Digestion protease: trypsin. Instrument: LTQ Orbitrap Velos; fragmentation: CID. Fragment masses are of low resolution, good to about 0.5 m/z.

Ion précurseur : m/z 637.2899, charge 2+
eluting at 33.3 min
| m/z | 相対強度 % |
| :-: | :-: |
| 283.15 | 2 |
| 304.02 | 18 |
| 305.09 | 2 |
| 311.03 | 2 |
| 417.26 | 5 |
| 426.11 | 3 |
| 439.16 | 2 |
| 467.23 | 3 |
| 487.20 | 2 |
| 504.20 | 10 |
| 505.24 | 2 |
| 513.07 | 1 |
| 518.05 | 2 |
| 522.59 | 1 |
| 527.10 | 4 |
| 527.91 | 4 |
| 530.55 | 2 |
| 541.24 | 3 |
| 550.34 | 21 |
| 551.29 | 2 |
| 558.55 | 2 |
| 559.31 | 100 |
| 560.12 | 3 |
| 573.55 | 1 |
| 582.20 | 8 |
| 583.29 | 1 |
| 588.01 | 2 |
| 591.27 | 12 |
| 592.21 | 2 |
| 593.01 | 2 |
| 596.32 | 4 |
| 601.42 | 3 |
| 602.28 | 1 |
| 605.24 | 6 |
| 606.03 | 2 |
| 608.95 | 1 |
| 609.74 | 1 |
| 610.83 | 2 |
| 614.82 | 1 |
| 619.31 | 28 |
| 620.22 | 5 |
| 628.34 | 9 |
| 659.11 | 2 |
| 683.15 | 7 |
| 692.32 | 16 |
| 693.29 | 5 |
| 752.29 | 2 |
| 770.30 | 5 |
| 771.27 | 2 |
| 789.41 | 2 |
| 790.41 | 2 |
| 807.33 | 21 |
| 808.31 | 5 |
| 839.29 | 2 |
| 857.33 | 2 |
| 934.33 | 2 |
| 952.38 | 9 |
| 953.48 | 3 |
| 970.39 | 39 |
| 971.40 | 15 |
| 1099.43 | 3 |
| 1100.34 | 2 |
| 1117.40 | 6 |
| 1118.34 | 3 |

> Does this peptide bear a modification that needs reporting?
Yes, the following: oxidation on M3.

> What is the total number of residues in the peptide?
11 residues long.

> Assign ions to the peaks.
y3 at 417.26; y4 at 504.20; y5 at 591.27; y6 at 692.32; y7 at 807.33; y8 at 970.39; y9 at 1117.40; y9^2+ at 559.31; b4 at 467.23; b5 at 582.20; b6 at 683.15; b7 at 770.30; b8 at 857.33; y7-H2O at 789.41; y9-H2O^2+ at 550.34; a4 at 439.16; y2 or b3 at 304.02; b9-H2O or y8-H2O at 952.38; precursor-H2O^2+ at 628.34; y4 iso1 at 505.24; b5 iso1 at 583.29; y5 iso1 at 592.21; y6 iso1 at 693.29; b7 iso1 at 771.27; y7 iso1 at 808.31; y8 iso1 at 971.40; y9 iso1 at 1118.34

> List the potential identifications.
- GVM(ox)YDTSSIER - 99%

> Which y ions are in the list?
y3, y4, y5, y6, y7, y8 and y9.